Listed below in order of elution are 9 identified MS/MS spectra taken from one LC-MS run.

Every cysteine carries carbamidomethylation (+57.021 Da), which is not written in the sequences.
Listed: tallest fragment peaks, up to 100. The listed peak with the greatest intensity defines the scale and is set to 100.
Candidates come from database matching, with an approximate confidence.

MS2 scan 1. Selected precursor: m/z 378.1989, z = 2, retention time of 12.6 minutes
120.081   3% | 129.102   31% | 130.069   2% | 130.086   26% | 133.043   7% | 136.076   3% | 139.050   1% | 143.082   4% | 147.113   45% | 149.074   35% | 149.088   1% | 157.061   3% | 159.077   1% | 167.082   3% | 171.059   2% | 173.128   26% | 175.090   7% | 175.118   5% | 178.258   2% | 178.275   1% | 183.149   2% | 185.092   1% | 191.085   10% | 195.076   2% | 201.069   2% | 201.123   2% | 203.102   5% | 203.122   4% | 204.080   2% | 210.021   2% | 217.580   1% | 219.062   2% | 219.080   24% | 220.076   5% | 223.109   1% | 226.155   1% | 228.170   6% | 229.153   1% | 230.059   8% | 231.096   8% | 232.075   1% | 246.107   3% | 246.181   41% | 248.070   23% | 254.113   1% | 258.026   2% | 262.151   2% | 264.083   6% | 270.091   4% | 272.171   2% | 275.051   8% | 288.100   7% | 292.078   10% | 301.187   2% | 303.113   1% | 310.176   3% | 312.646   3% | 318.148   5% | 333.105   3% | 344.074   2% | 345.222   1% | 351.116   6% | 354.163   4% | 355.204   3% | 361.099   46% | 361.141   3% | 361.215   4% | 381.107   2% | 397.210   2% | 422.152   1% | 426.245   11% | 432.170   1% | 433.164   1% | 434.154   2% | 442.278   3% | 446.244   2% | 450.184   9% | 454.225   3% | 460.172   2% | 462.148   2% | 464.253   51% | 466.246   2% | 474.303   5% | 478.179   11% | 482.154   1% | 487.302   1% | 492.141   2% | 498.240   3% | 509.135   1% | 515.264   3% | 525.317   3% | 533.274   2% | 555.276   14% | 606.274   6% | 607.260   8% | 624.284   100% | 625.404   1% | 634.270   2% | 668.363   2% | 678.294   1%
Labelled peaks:
* 129.102 = y1-H2O
* 130.086 = y1-NH3
* 136.076 = imm. Y
* 147.113 = y1
* 173.128 = a2
* 201.123 = b2
* 310.176 = y2
* 397.210 = y3
* 454.225 = y4
* 555.276 = y5
* 668.363 = y6
Likeliest peptide: SITGSYK
Assignment confidence: very strong
Runners-up: none in contention
Modified residues: none
Molecular formula: C33H54N8O12
Matched intensity: 21%
Backbone bonds with an ion: 6 of 6
Source protein: Lysine--tRNA ligase (Kars1, Q99MN1)

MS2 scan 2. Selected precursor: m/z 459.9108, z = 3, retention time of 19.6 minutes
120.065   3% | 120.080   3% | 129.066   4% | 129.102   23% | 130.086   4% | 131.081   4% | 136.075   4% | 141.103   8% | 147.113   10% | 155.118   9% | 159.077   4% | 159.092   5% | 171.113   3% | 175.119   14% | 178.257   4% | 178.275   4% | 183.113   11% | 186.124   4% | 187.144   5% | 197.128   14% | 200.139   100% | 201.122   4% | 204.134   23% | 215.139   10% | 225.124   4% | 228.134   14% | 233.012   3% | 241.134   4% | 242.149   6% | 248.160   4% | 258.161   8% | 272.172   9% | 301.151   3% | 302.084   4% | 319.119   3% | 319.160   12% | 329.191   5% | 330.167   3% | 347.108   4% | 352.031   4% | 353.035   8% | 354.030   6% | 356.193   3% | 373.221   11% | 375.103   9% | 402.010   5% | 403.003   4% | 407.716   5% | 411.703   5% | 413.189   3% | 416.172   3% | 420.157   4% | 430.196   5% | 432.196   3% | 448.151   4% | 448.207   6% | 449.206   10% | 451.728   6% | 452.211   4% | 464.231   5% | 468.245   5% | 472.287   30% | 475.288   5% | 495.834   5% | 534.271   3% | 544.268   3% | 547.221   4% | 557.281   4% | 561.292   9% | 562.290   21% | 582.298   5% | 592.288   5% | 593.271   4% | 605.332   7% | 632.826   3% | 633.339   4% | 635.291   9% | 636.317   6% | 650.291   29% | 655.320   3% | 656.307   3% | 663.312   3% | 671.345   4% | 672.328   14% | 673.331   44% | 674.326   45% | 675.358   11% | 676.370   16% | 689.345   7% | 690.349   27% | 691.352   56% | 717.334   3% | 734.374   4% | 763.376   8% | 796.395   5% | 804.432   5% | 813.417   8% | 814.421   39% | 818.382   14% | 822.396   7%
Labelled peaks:
* 175.119 = y1
* 187.144 = a2
* 197.128 = b2-H2O
* 215.139 = b2
* 330.167 = b3
* 411.703 = y8++
* 468.245 = y9++
* 557.281 = y5
* 582.298 = y11++
* 632.826 = y12++
* 822.396 = y8
Likeliest peptide: LTDLLGAHSHSAR
Assignment confidence: strong
Runners-up: none in contention
Modified residues: none
Molecular formula: C58H96N20O19
Matched intensity: 8%
Backbone bonds with an ion: 7 of 12
Source protein: 2-oxo-4-hydroxy-4-carboxy-5-ureidoimidazoline decarboxylase (Urad, Q283N4)
Likely interfering peptide: NIQLEDGK, charge 2, m/z 458.74; its peaks: y1 147.113, y2 204.134, b2 228.134, y3 319.160, b3 356.193, y4 448.207, y5 561.292, y6 689.345

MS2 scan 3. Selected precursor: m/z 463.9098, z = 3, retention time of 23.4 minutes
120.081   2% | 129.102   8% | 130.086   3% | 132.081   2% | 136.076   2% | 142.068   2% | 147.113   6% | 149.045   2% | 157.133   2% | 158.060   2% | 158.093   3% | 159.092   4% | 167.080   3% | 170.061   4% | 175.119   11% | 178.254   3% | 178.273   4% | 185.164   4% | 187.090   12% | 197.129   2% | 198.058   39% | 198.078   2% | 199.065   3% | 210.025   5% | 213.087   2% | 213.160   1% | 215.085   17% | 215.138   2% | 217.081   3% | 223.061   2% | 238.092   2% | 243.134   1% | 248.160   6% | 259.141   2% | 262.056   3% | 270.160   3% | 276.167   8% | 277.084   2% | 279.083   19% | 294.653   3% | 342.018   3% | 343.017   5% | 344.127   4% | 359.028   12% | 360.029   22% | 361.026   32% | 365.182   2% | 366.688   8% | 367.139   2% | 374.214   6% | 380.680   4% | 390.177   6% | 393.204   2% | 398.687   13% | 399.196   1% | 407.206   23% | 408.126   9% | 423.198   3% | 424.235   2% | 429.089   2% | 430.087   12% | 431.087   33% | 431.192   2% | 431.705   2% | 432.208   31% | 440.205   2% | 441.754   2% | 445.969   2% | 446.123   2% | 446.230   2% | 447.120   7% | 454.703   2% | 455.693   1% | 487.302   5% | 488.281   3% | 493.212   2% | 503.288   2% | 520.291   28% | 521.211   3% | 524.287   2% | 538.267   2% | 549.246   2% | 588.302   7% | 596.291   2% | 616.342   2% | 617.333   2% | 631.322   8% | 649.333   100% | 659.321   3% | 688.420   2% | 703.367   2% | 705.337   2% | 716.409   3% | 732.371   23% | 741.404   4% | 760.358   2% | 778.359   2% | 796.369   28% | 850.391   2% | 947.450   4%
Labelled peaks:
* 120.081 = imm. F
* 129.102 = y1-H2O
* 130.086 = y1-NH3
* 147.113 = y1
* 158.093 = b2++
* 159.092 = imm. W
* 248.160 = y2
* 294.653 = y5++
* 393.204 = b6-NH3++
* 538.267 = y9++
* 588.302 = y5
* 850.391 = y7
* 947.450 = y8
Likeliest peptide: WKKPFDPENTK
Assignment confidence: strong
Runners-up: none in contention
Modified residues: none
Molecular formula: C65H96N16O18
Matched intensity: 7%
Backbone bonds with an ion: 6 of 10
Source protein: Alpha-1-antitrypsin 1-5 (Serpina1e, Q00898)
Likely interfering peptide: MM[Oxidation]EIMTR, charge 2, m/z 464.21; its peaks: y1 175.119, y2 276.167, b2 279.083, y3 407.206, b3 408.126, y4 520.291, b4 521.211, y5 649.333, y6 796.369

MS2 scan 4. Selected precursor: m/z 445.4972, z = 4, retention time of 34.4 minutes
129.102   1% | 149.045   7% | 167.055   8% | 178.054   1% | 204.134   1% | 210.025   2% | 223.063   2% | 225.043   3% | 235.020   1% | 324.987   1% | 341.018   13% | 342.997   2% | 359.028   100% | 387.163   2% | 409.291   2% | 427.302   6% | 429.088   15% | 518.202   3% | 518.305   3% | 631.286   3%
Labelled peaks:
* 129.102 = y1-H2O
* 204.134 = y2
* 387.163 = b3
* 518.202 = b4
* 518.305 = y10++
* 631.286 = b5
Likeliest peptide: RDDMLITGGRHPLLGK
Assignment confidence: strong
Runners-up: none in contention
Modified residues: none
Molecular formula: C76H131N25O22S
Matched intensity: 7%
Backbone bonds with an ion: 5 of 15
Source protein: Aldehyde oxidase 3 (Aox3, G3X982)

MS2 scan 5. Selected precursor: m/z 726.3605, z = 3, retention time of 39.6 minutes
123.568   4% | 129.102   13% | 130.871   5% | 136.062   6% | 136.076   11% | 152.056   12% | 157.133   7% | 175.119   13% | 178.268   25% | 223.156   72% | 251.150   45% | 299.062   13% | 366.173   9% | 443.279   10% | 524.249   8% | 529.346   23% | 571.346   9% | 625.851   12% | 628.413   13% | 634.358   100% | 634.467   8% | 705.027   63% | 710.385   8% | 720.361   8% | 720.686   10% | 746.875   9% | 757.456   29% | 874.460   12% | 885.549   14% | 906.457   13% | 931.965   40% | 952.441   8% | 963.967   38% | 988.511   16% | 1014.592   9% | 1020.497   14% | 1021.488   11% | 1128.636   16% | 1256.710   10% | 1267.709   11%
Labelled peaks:
* 136.076 = imm. Y
* 175.119 = y1
* 223.156 = a2
* 251.150 = b2
* 366.173 = b3
* 443.279 = y8++
* 524.249 = b5
* 529.346 = y5
* 628.413 = y6
* 705.027 = parent-CH4SO+++
* 710.385 = y12++
* 720.361 = parent-H2O+++
* 720.686 = parent-NH3+++
* 757.456 = y7
* 885.549 = y8
* 906.457 = y16++
* 931.965 = y17-CH4SO++
* 963.967 = y17++
* 988.511 = y18-CH4SO++
* 1014.592 = y9
* 1020.497 = y18++
* 1128.636 = y10
* 1256.710 = y11
Likeliest peptide: HIDSASM[Oxidation]YQNEKEVGLAIR
Assignment confidence: very strong
Runners-up: none in contention
Modified residues: oxidation on M7
Molecular formula: C92H149N27O32S
Matched intensity: 65%
Backbone bonds with an ion: 13 of 18
Source protein: Estradiol 17 beta-dehydrogenase 5 (Akr1c6, P70694)

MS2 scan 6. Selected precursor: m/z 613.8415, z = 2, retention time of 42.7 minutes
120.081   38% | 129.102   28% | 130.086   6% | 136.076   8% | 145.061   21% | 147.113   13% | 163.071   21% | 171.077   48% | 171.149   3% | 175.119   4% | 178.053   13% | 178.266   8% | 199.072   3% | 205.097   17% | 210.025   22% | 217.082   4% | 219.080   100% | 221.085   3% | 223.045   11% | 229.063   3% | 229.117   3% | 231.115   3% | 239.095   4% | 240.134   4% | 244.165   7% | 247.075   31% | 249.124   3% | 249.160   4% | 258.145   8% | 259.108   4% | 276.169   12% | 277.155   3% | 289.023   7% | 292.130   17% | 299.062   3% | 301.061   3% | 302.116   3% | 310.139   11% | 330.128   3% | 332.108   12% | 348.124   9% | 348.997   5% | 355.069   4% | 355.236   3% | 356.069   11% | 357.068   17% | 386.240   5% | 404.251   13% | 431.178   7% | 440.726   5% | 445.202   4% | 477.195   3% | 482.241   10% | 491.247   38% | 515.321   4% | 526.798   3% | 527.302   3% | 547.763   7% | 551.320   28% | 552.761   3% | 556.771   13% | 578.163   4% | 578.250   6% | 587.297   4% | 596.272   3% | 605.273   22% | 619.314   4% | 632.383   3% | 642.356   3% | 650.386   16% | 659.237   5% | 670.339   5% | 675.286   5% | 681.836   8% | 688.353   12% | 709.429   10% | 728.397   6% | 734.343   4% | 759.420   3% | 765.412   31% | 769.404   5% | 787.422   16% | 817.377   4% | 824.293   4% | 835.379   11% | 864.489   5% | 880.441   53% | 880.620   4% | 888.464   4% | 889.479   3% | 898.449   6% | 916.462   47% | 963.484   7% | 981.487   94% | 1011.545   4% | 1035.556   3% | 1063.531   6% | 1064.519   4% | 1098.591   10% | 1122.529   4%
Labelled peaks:
* 120.081 = imm. F
* 129.102 = y1-H2O
* 130.086 = y1-NH3
* 147.113 = y1
* 249.160 = y5-H2O++
* 515.321 = y5
* 864.489 = y8
* 1011.545 = y9
* 1063.531 = b10-NH3
* 1098.591 = y10
Likeliest peptide: KSFTFTPSALK
Assignment confidence: strong
Runners-up: none in contention
Modified residues: none
Molecular formula: C58H91N13O16
Matched intensity: 10%
Backbone bonds with an ion: 5 of 10
Source protein: 7-alpha-hydroxycholest-4-en-3-one 12-alpha-hydroxylase (Cyp8b1, O88962)
Likely interfering peptide: DMTDDVFKEK, charge 2, m/z 614.28; its peaks: b2 247.075, b3 348.124, y3 404.251, y4 551.320, y5 650.386, y6 765.412, y7 880.441, y8 981.487

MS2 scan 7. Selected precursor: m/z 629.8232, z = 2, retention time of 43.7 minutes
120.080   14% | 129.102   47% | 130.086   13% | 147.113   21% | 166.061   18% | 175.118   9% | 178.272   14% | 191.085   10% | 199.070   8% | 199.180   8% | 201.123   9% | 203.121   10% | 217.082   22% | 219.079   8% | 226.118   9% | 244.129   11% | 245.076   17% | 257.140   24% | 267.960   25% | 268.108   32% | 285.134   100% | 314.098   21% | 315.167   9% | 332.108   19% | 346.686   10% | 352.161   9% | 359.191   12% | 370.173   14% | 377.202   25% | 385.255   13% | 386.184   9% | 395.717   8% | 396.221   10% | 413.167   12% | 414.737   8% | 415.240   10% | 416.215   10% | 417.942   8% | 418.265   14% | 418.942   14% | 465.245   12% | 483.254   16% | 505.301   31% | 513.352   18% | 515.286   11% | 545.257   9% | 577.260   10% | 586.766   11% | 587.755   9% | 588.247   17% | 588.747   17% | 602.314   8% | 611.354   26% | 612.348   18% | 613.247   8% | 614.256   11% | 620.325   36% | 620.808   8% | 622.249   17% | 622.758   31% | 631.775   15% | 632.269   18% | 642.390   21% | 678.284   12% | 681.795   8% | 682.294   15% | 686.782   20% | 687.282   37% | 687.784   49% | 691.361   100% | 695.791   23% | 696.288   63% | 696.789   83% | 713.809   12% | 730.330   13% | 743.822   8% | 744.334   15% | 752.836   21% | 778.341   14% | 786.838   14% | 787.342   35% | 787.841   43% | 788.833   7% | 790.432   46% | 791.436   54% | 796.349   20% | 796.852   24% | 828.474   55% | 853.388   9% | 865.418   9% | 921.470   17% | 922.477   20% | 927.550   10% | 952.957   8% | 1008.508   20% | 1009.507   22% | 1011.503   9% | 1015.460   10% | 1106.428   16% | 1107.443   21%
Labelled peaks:
* 175.118 = y1
* 217.082 = a2
* 245.076 = b2
* 314.098 = b3-H2O
* 332.108 = b3
* 385.255 = y3
* 413.167 = b4-H2O
* 414.737 = y6++
* 513.352 = y4
* 620.808 = parent-H2O++
* 642.390 = y5
* 828.474 = y6
* 927.550 = y7
Likeliest peptide: DESVWEKPLR
Assignment confidence: strong
Runners-up: none in contention
Modified residues: none
Molecular formula: C56H87N15O18
Matched intensity: 12%
Backbone bonds with an ion: 7 of 9
Source protein: Cytochrome P450 2D9 (Cyp2d9, P11714)
Likely interfering peptide: FHTVRDEECSELSMVADKTEK, charge 4, m/z 628.54; its peaks: y1 147.113, b2 285.134, y3 377.202, b3 386.184, y5 620.325, y6 691.361, y7 790.432, y8 921.470, y9 1008.508

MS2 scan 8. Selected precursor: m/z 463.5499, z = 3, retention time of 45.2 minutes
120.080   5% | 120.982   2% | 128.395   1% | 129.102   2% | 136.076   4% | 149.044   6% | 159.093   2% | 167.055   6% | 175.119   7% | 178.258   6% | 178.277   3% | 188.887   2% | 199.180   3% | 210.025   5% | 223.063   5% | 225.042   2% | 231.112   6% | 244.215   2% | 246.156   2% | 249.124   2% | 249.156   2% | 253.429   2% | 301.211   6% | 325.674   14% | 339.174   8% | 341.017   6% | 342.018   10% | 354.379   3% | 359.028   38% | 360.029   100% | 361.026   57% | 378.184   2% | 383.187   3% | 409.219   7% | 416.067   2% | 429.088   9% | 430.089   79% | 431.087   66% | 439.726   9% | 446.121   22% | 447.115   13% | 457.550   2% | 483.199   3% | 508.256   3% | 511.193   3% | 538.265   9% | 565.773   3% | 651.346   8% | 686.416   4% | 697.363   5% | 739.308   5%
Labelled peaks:
* 120.080 = imm. F
* 175.119 = y1
* 231.112 = a2
* 325.674 = y5++
* 339.174 = y8+++
* 383.187 = y6++
* 439.726 = y7++
* 457.550 = parent-H2O+++
* 483.199 = a4
* 508.256 = y8++
* 511.193 = b4
* 565.773 = y9++
* 739.308 = b6
Likeliest peptide: [Gln->pyro-Glu]-QFDHLDSTMRR
Assignment confidence: strong
Runners-up: none in contention
Modified residues: cyclisation to pyroglutamate on the N-terminus
Molecular formula: C58H89N19O19S
Matched intensity: 12%
Backbone bonds with an ion: 6 of 10
Source protein: Formimidoyltransferase-cyclodeaminase (Ftcd, Q91XD4)

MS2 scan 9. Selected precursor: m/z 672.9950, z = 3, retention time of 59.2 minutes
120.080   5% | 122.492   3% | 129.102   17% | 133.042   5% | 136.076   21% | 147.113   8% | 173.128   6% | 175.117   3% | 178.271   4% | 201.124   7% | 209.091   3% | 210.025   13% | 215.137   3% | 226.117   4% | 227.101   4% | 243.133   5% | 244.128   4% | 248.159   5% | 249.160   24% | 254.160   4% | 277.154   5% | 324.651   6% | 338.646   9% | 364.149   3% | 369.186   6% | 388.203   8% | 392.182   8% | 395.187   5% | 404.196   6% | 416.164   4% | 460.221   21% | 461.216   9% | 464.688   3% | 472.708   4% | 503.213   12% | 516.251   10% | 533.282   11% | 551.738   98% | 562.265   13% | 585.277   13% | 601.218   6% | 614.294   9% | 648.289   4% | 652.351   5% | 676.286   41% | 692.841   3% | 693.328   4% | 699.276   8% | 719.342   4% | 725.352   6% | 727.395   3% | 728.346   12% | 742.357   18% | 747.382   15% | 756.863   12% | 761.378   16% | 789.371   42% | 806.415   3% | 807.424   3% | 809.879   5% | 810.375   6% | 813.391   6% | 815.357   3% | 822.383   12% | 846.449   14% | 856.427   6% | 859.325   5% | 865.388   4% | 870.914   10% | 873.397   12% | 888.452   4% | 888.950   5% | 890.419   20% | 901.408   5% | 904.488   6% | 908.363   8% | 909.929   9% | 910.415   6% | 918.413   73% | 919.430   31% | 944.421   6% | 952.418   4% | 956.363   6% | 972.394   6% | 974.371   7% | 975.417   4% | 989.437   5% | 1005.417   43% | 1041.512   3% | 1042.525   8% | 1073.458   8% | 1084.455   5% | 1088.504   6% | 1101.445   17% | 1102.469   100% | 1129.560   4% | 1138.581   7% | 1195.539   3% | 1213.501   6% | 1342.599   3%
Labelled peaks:
* 129.102 = y1-H2O
* 133.042 = imm. C(cam)
* 136.076 = imm. Y
* 147.113 = y1
* 248.159 = y2
* 249.160 = a2
* 277.154 = b2
* 392.182 = b3
* 585.277 = y10-H2O++
* 614.294 = y11-NH3++
* 719.342 = y13-H2O++
* 728.346 = y13++
* 756.863 = y14++
* 813.391 = y15++
* 870.914 = y16++
* 972.394 = y8-NH3
* 989.437 = y8
* 1088.504 = y9
Likeliest peptide: YIDLGPNGVVHEVTCDTK
Assignment confidence: strong
Runners-up: none in contention
Modified residues: only the fixed ones
Molecular formula: C87H137N23O30S
Matched intensity: 16%
Backbone bonds with an ion: 8 of 17

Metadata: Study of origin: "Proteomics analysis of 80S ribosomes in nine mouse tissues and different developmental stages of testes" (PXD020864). Source organism: Mus musculus. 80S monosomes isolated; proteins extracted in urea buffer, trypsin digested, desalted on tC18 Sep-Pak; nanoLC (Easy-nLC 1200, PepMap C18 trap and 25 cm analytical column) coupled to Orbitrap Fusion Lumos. Recorded for this sample: material: liver; time: adult; extract: 80S ribosome (monosome) proteins. The peptides result from digestion with trypsin. Mass spectrometer Orbitrap Fusion Lumos, fragmentation HCD.